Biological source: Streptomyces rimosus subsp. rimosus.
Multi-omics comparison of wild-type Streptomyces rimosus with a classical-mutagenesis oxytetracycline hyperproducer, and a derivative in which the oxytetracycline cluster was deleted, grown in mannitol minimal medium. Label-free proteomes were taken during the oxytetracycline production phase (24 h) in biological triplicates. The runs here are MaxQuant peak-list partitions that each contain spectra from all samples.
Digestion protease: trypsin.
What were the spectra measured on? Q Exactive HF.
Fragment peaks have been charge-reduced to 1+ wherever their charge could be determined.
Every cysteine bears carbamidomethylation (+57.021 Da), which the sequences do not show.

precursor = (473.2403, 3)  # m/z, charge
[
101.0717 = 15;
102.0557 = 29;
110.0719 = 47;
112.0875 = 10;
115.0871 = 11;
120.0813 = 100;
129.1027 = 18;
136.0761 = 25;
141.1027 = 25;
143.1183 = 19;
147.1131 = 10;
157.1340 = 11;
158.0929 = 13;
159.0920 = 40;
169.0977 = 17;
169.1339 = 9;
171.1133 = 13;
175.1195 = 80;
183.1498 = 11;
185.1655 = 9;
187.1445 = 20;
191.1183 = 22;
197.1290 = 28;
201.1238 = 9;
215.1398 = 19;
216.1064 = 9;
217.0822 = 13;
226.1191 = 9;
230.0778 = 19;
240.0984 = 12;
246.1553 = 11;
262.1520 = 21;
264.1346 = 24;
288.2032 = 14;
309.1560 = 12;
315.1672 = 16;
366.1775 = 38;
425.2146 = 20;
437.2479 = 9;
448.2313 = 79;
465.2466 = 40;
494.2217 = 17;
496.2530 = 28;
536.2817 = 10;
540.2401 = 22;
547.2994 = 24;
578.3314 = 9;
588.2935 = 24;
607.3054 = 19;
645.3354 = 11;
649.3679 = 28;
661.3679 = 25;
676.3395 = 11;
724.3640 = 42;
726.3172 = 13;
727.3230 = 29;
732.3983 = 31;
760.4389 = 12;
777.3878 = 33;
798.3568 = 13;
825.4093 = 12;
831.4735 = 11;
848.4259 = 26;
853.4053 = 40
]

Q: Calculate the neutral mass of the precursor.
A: 1416.699 Da, i.e. (m/z − 1.00728) × 3.

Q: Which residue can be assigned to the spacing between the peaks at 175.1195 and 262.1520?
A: With a residue mass of 87.0320, serine (S) matches the gap of 87.0325.

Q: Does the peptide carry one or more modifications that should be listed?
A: No modification to report.

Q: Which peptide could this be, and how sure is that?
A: EIDRLDEVWSR (very high, 99%)

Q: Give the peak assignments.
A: 102.0557 (a1) | 112.0875 (immonium R-NH3) | 158.0929 (y1-NH3) | 159.0920 (immonium W) | 175.1195 (y1) | 215.1398 (a2) | 216.1064 (y3-NH3²⁺) | 262.1520 (y2) | 448.2313 (y3) | 496.2530 (b4-H2O) | 547.2994 (y4) | 588.2935 (y9²⁺) | 676.3395 (y5) | 724.3640 (b6-H2O) | 853.4053 (b7-H2O)

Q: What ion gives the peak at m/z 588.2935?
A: Ion: y9²⁺. m/z: 588.2935. Corresponds to the last 9 residues (DRLDEVWSR), charge 2+.

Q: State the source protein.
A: DNA-directed RNA polymerase subunit beta' (rpoC, A0ABY3Z3N9), residues 215 to 225.

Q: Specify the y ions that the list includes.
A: y1, y2, y3, y4, y5 and y9.

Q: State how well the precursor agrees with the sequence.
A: Referenced to the computed m/z of 473.2405, the error is -0.5 ppm.